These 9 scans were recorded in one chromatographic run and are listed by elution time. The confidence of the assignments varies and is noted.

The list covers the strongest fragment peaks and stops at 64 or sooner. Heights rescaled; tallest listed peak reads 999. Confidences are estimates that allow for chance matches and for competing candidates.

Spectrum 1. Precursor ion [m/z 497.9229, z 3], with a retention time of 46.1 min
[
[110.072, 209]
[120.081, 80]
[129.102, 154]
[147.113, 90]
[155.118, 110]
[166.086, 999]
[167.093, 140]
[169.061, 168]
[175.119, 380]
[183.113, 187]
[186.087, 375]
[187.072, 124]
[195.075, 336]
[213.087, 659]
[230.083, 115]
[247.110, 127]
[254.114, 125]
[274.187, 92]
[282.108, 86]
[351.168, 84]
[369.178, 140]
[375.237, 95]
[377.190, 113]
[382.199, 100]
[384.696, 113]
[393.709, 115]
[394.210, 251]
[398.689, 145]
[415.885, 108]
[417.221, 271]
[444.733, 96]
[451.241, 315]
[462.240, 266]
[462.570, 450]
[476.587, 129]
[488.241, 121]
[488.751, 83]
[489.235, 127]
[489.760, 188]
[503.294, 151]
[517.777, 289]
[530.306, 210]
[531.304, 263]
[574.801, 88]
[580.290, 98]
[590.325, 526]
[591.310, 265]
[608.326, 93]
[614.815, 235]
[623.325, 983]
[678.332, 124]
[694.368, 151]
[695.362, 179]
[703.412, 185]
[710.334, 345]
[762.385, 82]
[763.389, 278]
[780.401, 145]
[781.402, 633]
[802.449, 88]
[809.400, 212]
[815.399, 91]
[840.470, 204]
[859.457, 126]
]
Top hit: VM[+15.9949]PNH[+57.0215]HLSQTVR
Chance of being right: 0.70
Other candidates: anything else (0.30)
Assigned peaks: imm(H) 110.072 | y1 175.119 | b2-CH4SO 183.113 | b2 247.110 | y2 274.187 | y3 375.237 | b4-CH4SO 394.210 | y10+++ 415.885 | parent-CH4SO+++ 476.587 | y4 503.294 | y8++ 517.777 | y9++ 574.801 | y5 590.325 | y10-NH3++ 614.815 | y10++ 623.325 | y6 703.412 | y7 840.470

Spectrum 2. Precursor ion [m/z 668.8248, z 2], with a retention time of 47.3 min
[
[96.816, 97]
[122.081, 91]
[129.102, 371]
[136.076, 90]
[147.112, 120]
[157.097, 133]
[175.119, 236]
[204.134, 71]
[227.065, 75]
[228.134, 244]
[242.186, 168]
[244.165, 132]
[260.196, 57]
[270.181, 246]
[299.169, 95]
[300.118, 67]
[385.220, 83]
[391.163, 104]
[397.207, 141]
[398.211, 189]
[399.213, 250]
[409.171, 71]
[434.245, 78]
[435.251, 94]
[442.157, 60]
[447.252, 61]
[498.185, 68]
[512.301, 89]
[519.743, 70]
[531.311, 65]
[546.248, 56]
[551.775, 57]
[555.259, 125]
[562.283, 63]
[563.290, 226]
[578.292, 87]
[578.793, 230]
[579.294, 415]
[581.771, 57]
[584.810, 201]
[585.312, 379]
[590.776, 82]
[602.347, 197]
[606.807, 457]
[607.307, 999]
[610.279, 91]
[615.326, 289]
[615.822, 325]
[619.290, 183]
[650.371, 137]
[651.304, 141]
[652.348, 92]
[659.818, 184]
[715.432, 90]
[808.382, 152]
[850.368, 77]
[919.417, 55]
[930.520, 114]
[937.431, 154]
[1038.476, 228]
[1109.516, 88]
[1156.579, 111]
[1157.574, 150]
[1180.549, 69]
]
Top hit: VGAATETEMK[+57.0215]DK
Chance of being right: 0.45
Other candidates: VGAATETEMKD[+57.0215]K (0.25); anything else (0.30)
Assigned peaks for the leading candidate: a2 129.102 | y1 147.112 | b2 157.097 | b3 228.134 | b4 299.169 | y3 447.252 | y8++ 519.743 | y9-H2O++ 546.248 | y9++ 555.259 | y4 578.292 | y10-H2O++ 581.771 | y10++ 590.776 | y11-H2O++ 610.279 | y11++ 619.290 | parent-H2O++ 659.818 | y6 808.382 | y7-H2O 919.417 | y7 937.431 | y8 1038.476 | y9 1109.516 | y10 1180.549

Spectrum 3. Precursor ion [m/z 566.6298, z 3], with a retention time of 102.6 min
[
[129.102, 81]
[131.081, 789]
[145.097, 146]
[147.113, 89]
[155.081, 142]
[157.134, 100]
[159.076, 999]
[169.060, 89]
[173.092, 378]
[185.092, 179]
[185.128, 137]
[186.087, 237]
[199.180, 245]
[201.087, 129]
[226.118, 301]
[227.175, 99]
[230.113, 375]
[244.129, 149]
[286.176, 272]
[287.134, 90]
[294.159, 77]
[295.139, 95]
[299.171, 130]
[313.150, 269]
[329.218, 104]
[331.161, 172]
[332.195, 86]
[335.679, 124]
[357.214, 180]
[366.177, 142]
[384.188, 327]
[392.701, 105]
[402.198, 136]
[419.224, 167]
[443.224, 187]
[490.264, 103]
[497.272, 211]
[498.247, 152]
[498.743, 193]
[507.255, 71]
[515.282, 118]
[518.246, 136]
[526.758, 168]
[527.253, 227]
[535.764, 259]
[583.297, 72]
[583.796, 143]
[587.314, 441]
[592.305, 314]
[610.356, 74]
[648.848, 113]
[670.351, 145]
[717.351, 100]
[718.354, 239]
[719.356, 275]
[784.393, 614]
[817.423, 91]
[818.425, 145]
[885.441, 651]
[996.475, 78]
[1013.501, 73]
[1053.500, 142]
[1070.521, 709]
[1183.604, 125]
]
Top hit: SAATALIGQTNT[-18.0106]PASGGAK
Chance of being right: 0.90
PTMs: dehydration on T12
Share of listed intensity explained: 89%
Stretches of unproven order: S1-A2, G16-A18
Assigned peaks: y1-H2O 129.102 | a2 131.081 | internal AT-CO 145.097 | y1 147.113 | internal AT-H2O 155.081 | internal AL-CO 157.134 | b2 159.076 | internal AT 173.092 | internal AL 185.128 | internal GQ 186.087 | internal LI-CO 199.180 | internal AAT-H2O 226.118 | internal LI 227.175 | b3 230.113 | internal AAT 244.129 | internal TAL 286.176 | internal GQT 287.134 | y7++ 294.159 | internal NT[-18.0106]P 295.139 | internal IGQ 299.171 | b4-H2O 313.150 | b4 331.161 | y4 332.195 | y8++ 335.679 | internal ATAL 357.214 | internal NT[-18.0106]PA 366.177 | b5-H2O 384.188 | y9++ 392.701 | b5 402.198 | y5 419.224 | y10++ 443.224 | y6 490.264 | b6-H2O 497.272 | y11-H2O++ 498.247 | y11-NH3++ 498.743 | y11++ 507.255 | b6 515.282 | y12-H2O++ 526.758 | y12-NH3++ 527.253 | y12++ 535.764 | y13-H2O++ 583.297 | y13-NH3++ 583.796 | y7 587.314 | y13++ 592.305 | b7-H2O 610.356 | y14++ 648.848 | y8 670.351 | y9 784.393 | y10 885.441 | y11-NH3 996.475 | y11 1013.501 | y12-NH3 1053.500 | y12 1070.521 | y13 1183.604

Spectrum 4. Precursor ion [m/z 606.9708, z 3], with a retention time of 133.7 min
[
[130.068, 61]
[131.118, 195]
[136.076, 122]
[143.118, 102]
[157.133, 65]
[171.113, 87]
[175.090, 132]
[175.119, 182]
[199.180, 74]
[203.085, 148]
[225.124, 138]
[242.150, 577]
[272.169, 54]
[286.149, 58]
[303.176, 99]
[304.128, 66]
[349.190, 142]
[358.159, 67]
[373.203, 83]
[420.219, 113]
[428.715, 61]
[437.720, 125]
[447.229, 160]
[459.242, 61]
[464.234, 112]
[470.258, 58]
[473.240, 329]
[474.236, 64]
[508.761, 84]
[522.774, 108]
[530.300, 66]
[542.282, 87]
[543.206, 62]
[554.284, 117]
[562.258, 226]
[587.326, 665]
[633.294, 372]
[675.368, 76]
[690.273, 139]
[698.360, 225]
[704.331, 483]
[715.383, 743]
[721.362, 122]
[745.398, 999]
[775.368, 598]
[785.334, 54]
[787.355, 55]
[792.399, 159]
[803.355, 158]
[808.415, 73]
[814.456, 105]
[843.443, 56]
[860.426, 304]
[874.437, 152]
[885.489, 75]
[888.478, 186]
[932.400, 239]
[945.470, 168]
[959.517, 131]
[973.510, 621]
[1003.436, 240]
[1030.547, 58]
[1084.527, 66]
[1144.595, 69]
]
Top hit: unknown

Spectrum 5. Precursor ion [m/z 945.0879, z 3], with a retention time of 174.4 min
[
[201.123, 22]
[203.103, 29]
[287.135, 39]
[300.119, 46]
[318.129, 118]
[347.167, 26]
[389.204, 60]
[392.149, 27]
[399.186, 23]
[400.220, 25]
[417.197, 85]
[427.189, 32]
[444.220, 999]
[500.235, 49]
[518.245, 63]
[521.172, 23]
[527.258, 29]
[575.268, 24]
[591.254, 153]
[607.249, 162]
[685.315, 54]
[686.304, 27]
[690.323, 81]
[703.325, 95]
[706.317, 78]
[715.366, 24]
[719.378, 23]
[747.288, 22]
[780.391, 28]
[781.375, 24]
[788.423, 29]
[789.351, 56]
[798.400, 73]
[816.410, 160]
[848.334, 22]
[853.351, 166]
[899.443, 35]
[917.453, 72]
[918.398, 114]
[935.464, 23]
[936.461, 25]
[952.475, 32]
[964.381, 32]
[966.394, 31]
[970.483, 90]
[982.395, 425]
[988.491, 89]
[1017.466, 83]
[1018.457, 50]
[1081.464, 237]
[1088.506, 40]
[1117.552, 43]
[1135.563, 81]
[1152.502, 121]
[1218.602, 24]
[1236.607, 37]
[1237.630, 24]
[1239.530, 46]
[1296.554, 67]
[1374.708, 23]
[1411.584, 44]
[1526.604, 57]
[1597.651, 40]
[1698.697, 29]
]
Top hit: TTDVTGQITAFTADDGSAVEM[+15.9949]VM[+31.9898]PGDR
Chance of being right: 0.90
PTMs: oxidation on M21 and dioxidation on M23
Share of listed intensity explained: 86%
Stretches of unproven order: G25-R27
Assigned peaks: internal VT 201.123 | b2 203.103 | internal TGQ 287.135 | b3-H2O 300.119 | b3 318.129 | y3 347.167 | a4 389.204 | b4-H2O 399.186 | internal TGQI 400.220 | b4 417.197 | y4 444.220 | b5-H2O 500.235 | b5 518.245 | b6 575.268 | y5 607.249 | b7-H2O 685.315 | b7-NH3 686.304 | b7 703.325 | y6 706.317 | y7-CH4SO 789.351 | b8-H2O 798.400 | b8 816.410 | y7 853.351 | b9-H2O 899.443 | b9 917.453 | y8-CH4SO 918.398 | y8-H2O 964.381 | b10-H2O 970.483 | y8 982.395 | b10 988.491 | y9-CH4SO 1017.466 | y9 1081.464 | y10-CH4SO 1088.506 | b11-H2O 1117.552 | b11 1135.563 | y10 1152.502 | b12-H2O 1218.602 | b12 1236.607 | y11 1239.530 | y12 1296.554 | y13 1411.584 | y14 1526.604 | y15 1597.651 | y16 1698.697

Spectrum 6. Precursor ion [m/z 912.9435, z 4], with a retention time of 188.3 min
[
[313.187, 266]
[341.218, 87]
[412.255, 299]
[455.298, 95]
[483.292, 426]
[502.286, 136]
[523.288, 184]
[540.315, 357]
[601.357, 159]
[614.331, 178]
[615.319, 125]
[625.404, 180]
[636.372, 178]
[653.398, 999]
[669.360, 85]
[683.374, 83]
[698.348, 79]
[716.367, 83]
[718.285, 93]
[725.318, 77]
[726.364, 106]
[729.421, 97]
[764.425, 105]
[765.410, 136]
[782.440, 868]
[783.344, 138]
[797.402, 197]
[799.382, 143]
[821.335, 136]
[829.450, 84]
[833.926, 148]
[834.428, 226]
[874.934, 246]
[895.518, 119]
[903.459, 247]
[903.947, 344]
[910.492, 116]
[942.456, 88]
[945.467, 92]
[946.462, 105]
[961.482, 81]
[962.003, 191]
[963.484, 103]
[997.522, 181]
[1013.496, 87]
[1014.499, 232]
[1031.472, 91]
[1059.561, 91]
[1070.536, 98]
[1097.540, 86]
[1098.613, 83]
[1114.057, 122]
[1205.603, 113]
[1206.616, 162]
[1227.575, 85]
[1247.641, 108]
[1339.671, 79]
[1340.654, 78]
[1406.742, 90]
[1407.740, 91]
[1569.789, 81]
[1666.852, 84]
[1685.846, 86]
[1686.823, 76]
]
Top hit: FAEGPITLAN[+0.9840]GDSFSLTSRPVSC[+57.0215]NQSIATVTYDK picked at isotope +1
Chance of being right: 0.85
Other candidates: anything else (0.15)
PTMs: deamidation on N10 and carbamidomethylation on C23
Share of listed intensity explained: 12%
Stretches of unproven order: F1-I6, A9-F14, L16-T17, S18-Q25, T29-K34
Assigned peaks: b6 615.319 | b7-H2O 698.348 | b7 716.367 | y6 726.364 | y7 797.402 | b8 829.450 | y8 910.492 | y17++ 963.484 | y9 997.522 | y19++ 1070.536 | y20++ 1114.057

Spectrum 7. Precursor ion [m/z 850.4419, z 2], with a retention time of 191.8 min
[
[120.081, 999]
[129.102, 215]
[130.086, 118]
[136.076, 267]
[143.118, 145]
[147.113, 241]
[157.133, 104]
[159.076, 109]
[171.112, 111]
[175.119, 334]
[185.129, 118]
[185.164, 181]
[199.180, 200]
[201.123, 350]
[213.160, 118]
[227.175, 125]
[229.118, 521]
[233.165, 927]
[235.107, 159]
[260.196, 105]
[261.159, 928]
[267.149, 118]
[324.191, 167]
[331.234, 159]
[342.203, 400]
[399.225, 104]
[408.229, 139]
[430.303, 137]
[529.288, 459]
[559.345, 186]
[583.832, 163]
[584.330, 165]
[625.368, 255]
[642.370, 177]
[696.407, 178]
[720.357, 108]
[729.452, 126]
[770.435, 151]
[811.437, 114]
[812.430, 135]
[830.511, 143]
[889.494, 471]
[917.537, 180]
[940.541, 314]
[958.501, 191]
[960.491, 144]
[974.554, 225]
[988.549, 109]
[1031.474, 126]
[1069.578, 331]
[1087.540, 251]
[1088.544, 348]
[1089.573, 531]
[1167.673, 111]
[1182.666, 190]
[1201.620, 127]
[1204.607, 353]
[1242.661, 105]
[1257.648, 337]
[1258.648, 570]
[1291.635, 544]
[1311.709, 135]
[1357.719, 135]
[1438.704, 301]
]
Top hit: LFFSDN[+0.9840]GSTAVEVALK picked at isotope +1
Chance of being right: 0.90
PTMs: deamidation on N6
Share of listed intensity explained: 41%
Stretches of unproven order: L1-F2, S8-T9, A10-V11
Assigned peaks: imm(F) 120.081 | y1-H2O 129.102 | y1-NH3 130.086 | y1 147.113 | a2 233.165 | y2 260.196 | b2 261.159 | y3 331.234 | internal AVEV 399.225 | b3 408.229 | y4 430.303 | y5 559.345 | y7 729.452 | y9 917.537 | y10 974.554 | y11 1089.573 | y12 1204.607 | y13 1291.635 | y14 1438.704

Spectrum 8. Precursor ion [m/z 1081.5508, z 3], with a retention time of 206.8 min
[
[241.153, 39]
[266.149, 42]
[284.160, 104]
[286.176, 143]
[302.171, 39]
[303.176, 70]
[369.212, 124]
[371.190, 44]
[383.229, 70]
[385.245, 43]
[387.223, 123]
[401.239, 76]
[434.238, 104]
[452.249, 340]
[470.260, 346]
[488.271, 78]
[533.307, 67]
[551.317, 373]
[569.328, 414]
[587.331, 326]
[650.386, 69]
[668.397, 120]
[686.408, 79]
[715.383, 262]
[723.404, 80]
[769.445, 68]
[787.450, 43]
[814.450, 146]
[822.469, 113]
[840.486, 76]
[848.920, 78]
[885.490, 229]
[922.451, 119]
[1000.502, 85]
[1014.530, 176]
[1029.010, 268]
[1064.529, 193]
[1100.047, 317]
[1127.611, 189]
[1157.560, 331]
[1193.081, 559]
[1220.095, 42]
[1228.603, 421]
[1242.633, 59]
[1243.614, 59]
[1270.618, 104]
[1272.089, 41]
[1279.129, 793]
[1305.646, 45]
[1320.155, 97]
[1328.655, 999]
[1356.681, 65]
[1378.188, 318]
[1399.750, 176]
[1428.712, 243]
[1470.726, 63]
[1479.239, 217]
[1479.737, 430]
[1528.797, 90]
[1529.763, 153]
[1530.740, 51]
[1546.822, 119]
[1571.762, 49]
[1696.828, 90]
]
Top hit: SVVTTVVTAADAAGRFPS[+27.9949]QNDLEAVQGNIQR
Chance of being right: 0.80
Other candidates: anything else (0.20)
Assigned peaks: internal VTT-H2O 284.160 | b3 286.176 | internal VTT 302.171 | y2 303.176 | b4-H2O 369.212 | b4 387.223 | internal VVTT 401.239 | b5-H2O 470.260 | b5 488.271 | b6-H2O 569.328 | b7-H2O 668.397 | b7 686.408 | y6 715.383 | b8-H2O 769.445 | b8 787.450 | y7 814.450 | b9-H2O 840.486 | y15++ 848.920 | y8 885.490 | y16++ 922.451 | y17++ 1000.502 | y9 1014.530 | y18++ 1029.010 | y19++ 1064.529 | y20++ 1100.047 | y10 1127.611 | y21++ 1157.560 | y22++ 1193.081 | y23-NH3++ 1220.095 | y23++ 1228.603 | y11 1242.633 | y24-NH3++ 1270.618 | y24++ 1279.129 | b26-NH3++ 1320.155 | b26++ 1328.655 | y12 1356.681 | y26++ 1378.188 | b15 1399.750 | y27++ 1428.712 | b29++ 1470.726 | y28++ 1479.239 | y28++ iso1 1479.737 | b16 1546.822 | y15 1696.828

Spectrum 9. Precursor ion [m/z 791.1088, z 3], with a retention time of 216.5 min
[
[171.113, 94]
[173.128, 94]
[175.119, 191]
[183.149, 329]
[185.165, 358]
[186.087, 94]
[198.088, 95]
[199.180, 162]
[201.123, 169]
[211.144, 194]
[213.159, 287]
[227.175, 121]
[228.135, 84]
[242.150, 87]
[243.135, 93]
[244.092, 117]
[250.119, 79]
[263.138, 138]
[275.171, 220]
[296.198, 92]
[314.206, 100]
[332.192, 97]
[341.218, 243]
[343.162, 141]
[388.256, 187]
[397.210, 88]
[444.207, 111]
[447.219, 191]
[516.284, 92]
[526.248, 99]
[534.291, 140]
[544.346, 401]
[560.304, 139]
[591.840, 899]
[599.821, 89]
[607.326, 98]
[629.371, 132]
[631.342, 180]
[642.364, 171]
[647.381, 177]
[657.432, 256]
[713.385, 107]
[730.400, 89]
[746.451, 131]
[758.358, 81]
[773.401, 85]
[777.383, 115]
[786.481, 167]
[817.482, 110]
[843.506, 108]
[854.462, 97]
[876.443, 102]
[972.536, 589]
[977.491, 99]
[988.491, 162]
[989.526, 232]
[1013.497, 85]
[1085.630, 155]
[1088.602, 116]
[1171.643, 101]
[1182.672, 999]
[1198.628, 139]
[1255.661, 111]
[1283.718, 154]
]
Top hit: LVTYGIVAGDVTPIE[+57.0215]EIGVIGAK
Chance of being right: 0.50
Other candidates: LVTYGIVAGDVTPIEE[+57.0215]IGVIGAK (0.25); anything else (0.25)
Assigned peaks for the leading candidate: internal GI 171.113 | internal PI-CO 183.149 | a2 185.165 | y2-NH3 201.123 | internal PI 211.144 | b2 213.159 | internal VAG 228.135 | internal IGA 242.150 | internal EI 243.135 | internal AGD 244.092 | y3 275.171 | b3-H2O 296.198 | b3 314.206 | internal GIVA 341.218 | internal VAGD 343.162 | y4 388.256 | internal PIE[+57.0215] 397.210 | b5-H2O 516.284 | internal PIE[+57.0215]E 526.248 | b5 534.291 | y6 544.346 | y11++ 591.840 | b6-H2O 629.371 | y12++ 642.364 | b6 647.381 | y7 657.432 | b7 746.451 | y8 786.481 | b8 817.482 | y17-NH3++ 854.462 | y9 972.536 | b10 989.526 | y10 1085.630 | b11 1088.602 | b12-H2O 1171.643 | y11 1182.672 | y12 1283.718

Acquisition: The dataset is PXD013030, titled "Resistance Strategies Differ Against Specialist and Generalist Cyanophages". The study examines how naturally resistant marine Synechococcus cyanobacteria resist infection by specialist and generalist cyanophages, and whether resistance acts outside the cell (blocking entry) or inside it (arrest during infection). Proteomics was run on cyanobacterial cultures infected with cyanophages, plus an uninfected culture. Conditions of this sample: organism: Synechococcus; treatment: uninfected. Proteolysis: trypsin. Note that the data were acquired on Q Exactive with HCD fragmentation.